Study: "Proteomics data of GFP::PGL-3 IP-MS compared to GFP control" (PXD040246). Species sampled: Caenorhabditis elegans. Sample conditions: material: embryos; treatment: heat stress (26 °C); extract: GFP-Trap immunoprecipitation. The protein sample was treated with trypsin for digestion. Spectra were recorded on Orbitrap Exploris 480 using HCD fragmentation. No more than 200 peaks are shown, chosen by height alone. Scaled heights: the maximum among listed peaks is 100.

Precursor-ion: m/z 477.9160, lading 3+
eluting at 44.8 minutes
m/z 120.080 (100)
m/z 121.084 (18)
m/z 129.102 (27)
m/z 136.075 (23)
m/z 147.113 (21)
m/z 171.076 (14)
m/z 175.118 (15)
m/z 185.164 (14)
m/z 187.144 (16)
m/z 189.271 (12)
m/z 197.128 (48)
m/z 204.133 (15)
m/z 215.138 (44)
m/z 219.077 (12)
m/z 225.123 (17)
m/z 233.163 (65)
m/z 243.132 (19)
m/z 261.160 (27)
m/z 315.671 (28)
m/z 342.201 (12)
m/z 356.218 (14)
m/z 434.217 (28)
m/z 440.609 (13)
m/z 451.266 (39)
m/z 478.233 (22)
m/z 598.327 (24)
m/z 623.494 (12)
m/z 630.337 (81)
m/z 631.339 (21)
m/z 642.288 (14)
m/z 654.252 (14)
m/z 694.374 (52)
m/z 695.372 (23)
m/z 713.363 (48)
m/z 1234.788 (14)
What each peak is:
mz,ion
175.12,y1
434.22,y3
630.34,y5
315.67,y5++
243.13,b2
356.22,b3
225.12,b2-H2O
215.14,a2
342.20,int(IVE)
631.34,y5 iso1
Top hit: EIIVESMPVQMR
Estimated confidence: very likely
Other contenders: nothing close
Modifications: none
Error: +0.0 ppm
Cleavages seen: 5 of 11
Neutral mass: 1430.726 Da